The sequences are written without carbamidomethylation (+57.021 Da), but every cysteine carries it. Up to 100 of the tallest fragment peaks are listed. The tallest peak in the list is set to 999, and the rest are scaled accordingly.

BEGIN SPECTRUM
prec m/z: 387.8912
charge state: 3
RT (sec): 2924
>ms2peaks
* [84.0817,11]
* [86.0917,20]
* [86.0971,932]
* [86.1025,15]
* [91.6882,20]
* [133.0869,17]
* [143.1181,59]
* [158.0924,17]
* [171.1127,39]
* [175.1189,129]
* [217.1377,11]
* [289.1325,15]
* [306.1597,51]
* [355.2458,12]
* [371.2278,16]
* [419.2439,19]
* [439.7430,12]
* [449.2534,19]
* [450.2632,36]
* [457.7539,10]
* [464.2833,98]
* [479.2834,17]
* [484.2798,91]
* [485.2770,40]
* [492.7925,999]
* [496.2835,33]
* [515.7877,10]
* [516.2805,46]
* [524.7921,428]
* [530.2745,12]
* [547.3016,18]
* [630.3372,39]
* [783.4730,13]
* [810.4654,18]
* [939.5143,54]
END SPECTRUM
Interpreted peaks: 175.1189 (y1 +R) | 306.1597 (y2 +M) | 419.2439 (y3 +L) | 547.3016 (y4 +Q) | 439.7430 (y6++ +R(me2)M(ox)) | 496.2835 (y7++ +L) | 524.7921 (y8++ +G) | 171.1127 (b2 +IG) | 158.0924 (y1-NH3) | 289.1325 (y2-NH3) | 530.2745 (y4-NH3) | 630.3372 (y5-CH4SO) | 464.2833 (y7-CH4SO++) | 492.7925 (y8-CH4SO++) | 516.2805 (y8-NH3++) | 485.2770 (b8-H2O++) | 143.1181 (a2) | 355.2458 (int(GLR(me2))) | 86.0971 (imm(L/I))
Putative peptide: IGLR(me2)M(ox)QLMR
Certainty: highly likely
Lower-ranked matches: -
PTMs: dimethylation on R4 and oxidation on M5 | Formula: C49H92N16O12S2 | Calculated monoisotopic mass: 1160.6522 Da | Precursor error: -0.4 ppm | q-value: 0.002 | From protein: Transcription factor EB (TFEB, P19484) | Residues: 5-13 | Order not shown by the fragments: R4-M5

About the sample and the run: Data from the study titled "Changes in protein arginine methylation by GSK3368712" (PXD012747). The biological source of the sample is Homo sapiens. The proteins underwent trypsin digestion. Acquired with HCD fragmentation.